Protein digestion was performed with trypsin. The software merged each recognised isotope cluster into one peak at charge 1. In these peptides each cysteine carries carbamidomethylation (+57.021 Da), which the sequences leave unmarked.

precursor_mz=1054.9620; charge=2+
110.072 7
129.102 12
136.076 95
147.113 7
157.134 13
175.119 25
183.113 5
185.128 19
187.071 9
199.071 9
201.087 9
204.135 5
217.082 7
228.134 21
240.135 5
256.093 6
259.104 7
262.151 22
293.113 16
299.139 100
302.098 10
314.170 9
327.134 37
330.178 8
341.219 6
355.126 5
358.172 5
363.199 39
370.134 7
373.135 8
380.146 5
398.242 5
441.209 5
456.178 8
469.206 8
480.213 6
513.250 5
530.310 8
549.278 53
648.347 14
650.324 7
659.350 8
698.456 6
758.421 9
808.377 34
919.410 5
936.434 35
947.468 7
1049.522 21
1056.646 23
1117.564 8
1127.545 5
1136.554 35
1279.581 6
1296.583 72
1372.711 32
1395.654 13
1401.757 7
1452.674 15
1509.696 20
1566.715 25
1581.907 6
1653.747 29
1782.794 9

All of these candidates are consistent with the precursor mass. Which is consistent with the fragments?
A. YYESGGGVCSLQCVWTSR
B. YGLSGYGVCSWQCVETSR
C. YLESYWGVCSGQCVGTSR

Option A, YYESGGGVCSLQCVWTSR. Looking at matched b and y ions, we get 18 for A, 3 for B and 3 for C.

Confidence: confident
Peak assignments: y1 +R = 175.119; y2 +S = 262.151; y3 +T = 363.199; y4 +W = 549.278; y5 +V = 648.347; y6 +C = 808.377; y7 +Q = 936.434; y8 +L = 1049.522; y9 +S = 1136.554; y10 +C = 1296.583; y11 +V = 1395.654; y12 +G = 1452.674; y13 +G = 1509.696; y14 +G = 1566.715; y15 +S = 1653.747; y16 +E = 1782.794; b2 +YY = 327.134; b3 +E = 456.178; y7-NH3 = 919.410; a2 = 299.139; int. ES-H2O = 199.071; int. ES = 217.082; int. SGGG = 259.104; int. YE = 293.113; int. YES = 380.146; imm. Y = 136.076